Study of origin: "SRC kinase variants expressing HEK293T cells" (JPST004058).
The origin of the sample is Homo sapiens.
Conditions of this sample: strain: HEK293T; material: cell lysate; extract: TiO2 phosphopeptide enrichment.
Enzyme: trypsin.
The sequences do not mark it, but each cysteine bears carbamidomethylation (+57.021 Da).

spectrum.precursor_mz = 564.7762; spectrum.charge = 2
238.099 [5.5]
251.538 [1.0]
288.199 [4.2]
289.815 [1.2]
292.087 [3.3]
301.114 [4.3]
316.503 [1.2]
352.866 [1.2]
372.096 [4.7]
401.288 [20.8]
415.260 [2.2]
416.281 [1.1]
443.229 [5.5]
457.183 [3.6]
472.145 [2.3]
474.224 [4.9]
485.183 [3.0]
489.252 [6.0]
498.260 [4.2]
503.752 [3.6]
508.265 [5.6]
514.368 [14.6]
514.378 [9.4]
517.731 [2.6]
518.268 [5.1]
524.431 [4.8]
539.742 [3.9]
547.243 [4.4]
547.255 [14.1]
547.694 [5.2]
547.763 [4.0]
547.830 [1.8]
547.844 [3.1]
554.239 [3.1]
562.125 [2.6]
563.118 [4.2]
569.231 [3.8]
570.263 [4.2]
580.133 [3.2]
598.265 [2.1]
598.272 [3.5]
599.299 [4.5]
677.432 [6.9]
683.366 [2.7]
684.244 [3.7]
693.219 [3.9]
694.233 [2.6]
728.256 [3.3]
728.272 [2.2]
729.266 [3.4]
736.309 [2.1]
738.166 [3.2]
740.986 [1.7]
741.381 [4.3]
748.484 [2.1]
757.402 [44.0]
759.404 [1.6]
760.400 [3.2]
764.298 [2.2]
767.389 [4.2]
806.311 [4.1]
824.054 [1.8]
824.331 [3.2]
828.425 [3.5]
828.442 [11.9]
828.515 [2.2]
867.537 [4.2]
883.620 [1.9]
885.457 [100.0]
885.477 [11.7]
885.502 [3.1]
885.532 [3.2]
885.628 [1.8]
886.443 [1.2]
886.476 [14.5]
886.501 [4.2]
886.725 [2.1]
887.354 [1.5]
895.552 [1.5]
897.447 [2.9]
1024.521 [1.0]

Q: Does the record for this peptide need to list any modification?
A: Yes, specifically phosphorylation on Y5.

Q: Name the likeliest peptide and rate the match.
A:
1) DQGAY[Phospho]LILR (confident, 99%)

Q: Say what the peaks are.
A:
y_2: 288.199
y_3: 401.288
y_4: 514.368
y_5: 757.402
y_6: 828.442
y_7: 885.457
y_7(2+): 443.229
b_3: 301.114
b_6: 728.272
b_7-NH3: 824.331
internal GAY[Phospho]: 372.096
internal GAY[Phospho]L: 485.183